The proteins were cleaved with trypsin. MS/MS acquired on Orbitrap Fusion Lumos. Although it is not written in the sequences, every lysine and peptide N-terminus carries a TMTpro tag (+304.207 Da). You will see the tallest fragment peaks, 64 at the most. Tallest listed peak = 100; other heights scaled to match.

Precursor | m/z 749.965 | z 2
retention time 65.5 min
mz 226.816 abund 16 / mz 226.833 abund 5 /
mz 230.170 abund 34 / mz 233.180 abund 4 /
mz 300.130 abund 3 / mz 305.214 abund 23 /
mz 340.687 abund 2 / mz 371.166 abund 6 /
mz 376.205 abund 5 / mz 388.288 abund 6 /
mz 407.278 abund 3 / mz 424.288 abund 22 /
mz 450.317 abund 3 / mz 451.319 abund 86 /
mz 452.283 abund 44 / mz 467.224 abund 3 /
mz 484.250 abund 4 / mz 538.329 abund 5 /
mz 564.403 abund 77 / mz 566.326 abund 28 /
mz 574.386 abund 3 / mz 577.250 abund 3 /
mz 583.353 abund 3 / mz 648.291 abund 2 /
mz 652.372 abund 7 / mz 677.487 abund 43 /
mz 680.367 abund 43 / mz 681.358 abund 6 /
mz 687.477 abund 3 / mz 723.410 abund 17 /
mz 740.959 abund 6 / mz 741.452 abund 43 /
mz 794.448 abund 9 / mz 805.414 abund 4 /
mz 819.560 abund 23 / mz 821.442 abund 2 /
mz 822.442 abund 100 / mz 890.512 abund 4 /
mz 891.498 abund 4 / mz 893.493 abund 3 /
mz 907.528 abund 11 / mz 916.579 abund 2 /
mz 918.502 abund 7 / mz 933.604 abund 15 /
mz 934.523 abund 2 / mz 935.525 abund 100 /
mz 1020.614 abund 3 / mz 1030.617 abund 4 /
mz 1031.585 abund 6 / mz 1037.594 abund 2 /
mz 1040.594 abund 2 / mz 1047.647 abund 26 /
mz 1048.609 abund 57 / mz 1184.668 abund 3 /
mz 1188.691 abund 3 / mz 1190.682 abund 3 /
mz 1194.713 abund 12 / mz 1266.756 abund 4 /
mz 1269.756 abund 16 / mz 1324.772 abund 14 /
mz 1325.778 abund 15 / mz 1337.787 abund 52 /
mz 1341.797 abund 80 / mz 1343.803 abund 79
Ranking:
1. FNNAAIIK (0.99)
PTMs: only the fixed ones; Theoretical neutral mass: 1497.9164 Da; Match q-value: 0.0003; Neutral mass: 1497.915 Da; Residues the ladder does not order: none
Fragment ions:
b6: 935.525
b5: 822.442
y1: 451.319
y2: 564.403
b7: 1048.609
b1: 452.283
p-NH3++: 741.452
b3: 680.367
y3: 677.487
b2: 566.326
y7: 1047.647
cleaved tag: 305.214
y5: 819.560
a1: 424.288
y6: 933.604
a6: 907.528
a5: 794.448
b6-NH3: 918.502
a3: 652.372
internal NNAA: 371.166
b7-NH3: 1031.585
p-H2O++: 740.959
a2: 538.329
b5-NH3: 805.414
internal NNA: 300.130
a7: 1020.614
y6-NH3: 916.579